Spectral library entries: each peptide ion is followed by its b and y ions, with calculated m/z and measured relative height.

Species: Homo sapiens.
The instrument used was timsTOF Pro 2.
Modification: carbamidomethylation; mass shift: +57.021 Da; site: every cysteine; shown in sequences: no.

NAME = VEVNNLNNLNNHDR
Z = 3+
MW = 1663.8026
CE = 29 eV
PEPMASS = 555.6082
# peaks
229.118 (80) "b2"
290.146 (27) "y2"
328.187 (14) "b3"
384.691 (32) "y6^2+"
427.205 (88) "y3"
441.712 (16) "y7^2+"
442.230 (42) "b4"
498.734 (70) "y8^2+"
541.248 (58) "y4"
555.276 (66) "y9^2+"
556.273 (23) "b5"
612.297 (47) "y10^2+"
655.291 (100) "y5"
669.319 (100) "y11^2+"
669.357 (33) "b6"
718.853 (80) "y12^2+"
768.375 (67) "y6"
783.374 (28) "y13^2+"
783.400 (6) "b7"
882.418 (31) "y7"
996.461 (27) "y8"
1109.545 (13) "y9"
$$$$

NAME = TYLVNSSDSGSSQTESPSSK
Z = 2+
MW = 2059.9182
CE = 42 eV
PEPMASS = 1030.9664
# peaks
265.118 (32) "b2"
321.177 (57) "y3"
378.202 (54) "b3"
418.230 (100) "y4"
477.271 (15) "b4"
505.262 (100) "y5"
591.314 (36) "b5"
634.304 (31) "y6"
678.346 (56) "b6"
735.352 (38) "y7"
765.378 (35) "b7"
863.411 (17) "y8"
880.405 (14) "b8"
950.443 (14) "y9"
1037.475 (43) "y10"
1111.490 (32) "b11"
1181.528 (35) "y12"
$$$$

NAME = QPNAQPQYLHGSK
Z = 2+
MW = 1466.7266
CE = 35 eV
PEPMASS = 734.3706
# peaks
234.145 (62) "y2"
291.166 (100) "y3"
411.199 (45) "b4"
428.225 (75) "y4"
539.257 (36) "b5"
541.309 (45) "y5"
704.373 (21) "y6"
929.484 (98) "y8"
1040.516 (31) "b9"
1057.542 (28) "y9"
1128.580 (10) "y10"
$$$$

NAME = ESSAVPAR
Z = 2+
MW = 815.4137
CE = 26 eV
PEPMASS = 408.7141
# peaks
217.082 (12) "b2"
246.156 (18) "y2"
343.209 (100) "y3"
375.151 (25) "b4"
442.277 (25) "y4"
513.314 (30) "y5"
600.346 (41) "y6"
687.378 (24) "y7"
$$$$

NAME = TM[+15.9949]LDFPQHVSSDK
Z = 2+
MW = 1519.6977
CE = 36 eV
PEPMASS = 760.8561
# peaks
249.090 (39) "b2"
349.172 (43) "y3"
362.174 (55) "b3"
477.201 (100) "b4"
535.272 (88) "y5"
624.270 (80) "b5"
672.331 (43) "y6"
800.390 (68) "y7"
897.442 (39) "y8"
1044.511 (45) "y9"
1172.541 (20) "b10"
$$$$

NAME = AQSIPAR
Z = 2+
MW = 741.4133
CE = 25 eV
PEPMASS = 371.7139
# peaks
200.103 (8) "b2"
246.156 (5) "y2"
287.135 (13) "b3"
343.209 (56) "y3"
456.293 (16) "y4"
543.325 (100) "y5"
671.383 (9) "y6"
$$$$

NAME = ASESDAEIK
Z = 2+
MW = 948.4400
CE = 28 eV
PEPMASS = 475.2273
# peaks
288.119 (25) "b3"
375.151 (24) "b4"
389.239 (20) "y3"
490.178 (5) "b5"
561.215 (11) "b6"
575.304 (47) "y5"
791.378 (100) "y7"
878.410 (64) "y8"
$$$$

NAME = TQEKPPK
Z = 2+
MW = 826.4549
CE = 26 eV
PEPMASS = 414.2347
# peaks
230.114 (13) "b2"
244.166 (30) "y2"
341.218 (100) "y3"
359.156 (19) "b3"
469.313 (29) "y4"
487.251 (14) "b4"
584.304 (13) "b5"
598.356 (27) "y5"
681.357 (21) "b6"
726.414 (29) "y6"
$$$$

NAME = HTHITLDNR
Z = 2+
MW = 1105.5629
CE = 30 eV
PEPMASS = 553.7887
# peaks
289.162 (100) "y2"
376.173 (53) "b3"
618.321 (52) "y5"
731.405 (12) "y6"
818.416 (71) "b7"
868.464 (23) "y7"
969.511 (52) "y8"
$$$$

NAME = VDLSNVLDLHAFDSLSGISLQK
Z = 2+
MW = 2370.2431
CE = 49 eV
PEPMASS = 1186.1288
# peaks
388.255 (47) "y3"
475.287 (71) "y4"
529.262 (66) "b5"
588.372 (69) "y5"
645.393 (17) "y6"
741.414 (68) "b7"
856.441 (54) "b8"
932.541 (39) "y9"
1047.568 (17) "y10"
1177.621 (69) "b11"
1194.636 (100) "y11"
$$$$

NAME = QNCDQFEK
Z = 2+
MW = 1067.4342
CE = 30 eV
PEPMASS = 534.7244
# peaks
243.109 (17) "b2"
276.155 (82) "y2"
403.139 (83) "b3"
423.224 (60) "y3"
518.166 (94) "b4"
551.282 (91) "y4"
646.225 (62) "b5"
666.309 (100) "y5"
793.293 (32) "b6"
826.340 (20) "y6"
940.383 (34) "y7"
$$$$

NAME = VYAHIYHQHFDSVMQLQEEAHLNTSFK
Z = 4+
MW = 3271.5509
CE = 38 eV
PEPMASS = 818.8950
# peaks
263.139 (49) "b2"
334.176 (84) "b3"
381.213 (84) "y3"
459.246 (50) "y8^2+"
471.235 (10) "b4"
482.261 (47) "y4"
506.754 (29) "b8^2+"
575.283 (52) "b9^2+"
584.319 (48) "b5"
588.288 (50) "y10^2+"
596.304 (27) "y5"
648.817 (73) "b10^2+"
652.318 (100) "y11^2+"
706.331 (62) "b11^2+"
708.859 (55) "y12^2+"
709.388 (25) "y6"
747.382 (25) "b6"
749.847 (61) "b12^2+"
772.889 (38) "y13^2+"
799.381 (77) "b13^2+"
838.409 (10) "y14^2+"
846.447 (43) "y7"
864.901 (36) "b14^2+"
884.441 (27) "b7"
887.943 (93) "y15^2+"
917.484 (25) "y8"
928.930 (51) "b15^2+"
931.459 (55) "y16^2+"
985.473 (43) "b16^2+"
1012.500 (24) "b8"
1046.526 (39) "y9"
1049.502 (47) "b17^2+"
1062.507 (43) "y18^2+"
1114.023 (25) "b18^2+"
1131.036 (36) "y19^2+"
1175.569 (25) "y10"
1214.063 (29) "b20^2+"
$$$$